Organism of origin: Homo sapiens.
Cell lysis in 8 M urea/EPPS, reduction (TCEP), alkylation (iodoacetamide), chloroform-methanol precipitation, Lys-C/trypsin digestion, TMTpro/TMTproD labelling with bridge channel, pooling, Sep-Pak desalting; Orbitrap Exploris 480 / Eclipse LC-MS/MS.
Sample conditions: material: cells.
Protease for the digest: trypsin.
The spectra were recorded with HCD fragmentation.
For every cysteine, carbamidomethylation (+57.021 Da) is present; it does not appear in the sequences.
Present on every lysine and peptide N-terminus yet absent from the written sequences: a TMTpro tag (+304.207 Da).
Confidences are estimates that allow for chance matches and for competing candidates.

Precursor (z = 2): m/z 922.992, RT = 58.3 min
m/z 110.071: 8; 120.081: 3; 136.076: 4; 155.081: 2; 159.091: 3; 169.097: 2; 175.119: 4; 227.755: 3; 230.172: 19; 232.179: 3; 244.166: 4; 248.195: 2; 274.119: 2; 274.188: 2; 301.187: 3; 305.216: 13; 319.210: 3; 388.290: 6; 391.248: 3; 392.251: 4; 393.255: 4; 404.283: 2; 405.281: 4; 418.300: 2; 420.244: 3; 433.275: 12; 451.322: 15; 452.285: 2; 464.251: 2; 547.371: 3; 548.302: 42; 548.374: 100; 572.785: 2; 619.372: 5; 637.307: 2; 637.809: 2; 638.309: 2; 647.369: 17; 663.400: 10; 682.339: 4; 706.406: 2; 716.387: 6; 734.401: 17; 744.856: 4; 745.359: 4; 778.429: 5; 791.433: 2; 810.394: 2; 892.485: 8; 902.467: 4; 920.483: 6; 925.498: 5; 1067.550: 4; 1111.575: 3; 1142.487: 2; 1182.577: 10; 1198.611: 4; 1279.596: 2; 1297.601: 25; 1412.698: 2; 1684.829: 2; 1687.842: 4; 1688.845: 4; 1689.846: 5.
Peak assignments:
451.32: y1
548.37: y2
663.40: y3
778.43: y4
925.50: y5
1111.58: y6
1198.61: y7
1412.70: y9
433.28: b1
548.30: b2
647.37: b3
734.40: b4
920.48: b5
1067.55: b6
1182.58: b7
1297.60: b8
716.39: b4-H2O
902.47: b5-H2O
1279.60: b8-H2O
405.28: a1
619.37: a3
706.41: a4
892.49: a5
274.12: int. SW
120.08: F immonium
159.09: W immonium
305.22: intact tag
ID: QDVSWFDDPK
How sure: 99%
PTMs: only the fixed ones
Backbone bonds with an ion: 9 of 9
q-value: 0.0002
Protein match: ATP-dependent translocase ABCB1 (ABCB1, P08183)
Residues: 799-808
Observed mass: 1843.969 Da
Order not shown by the fragments: none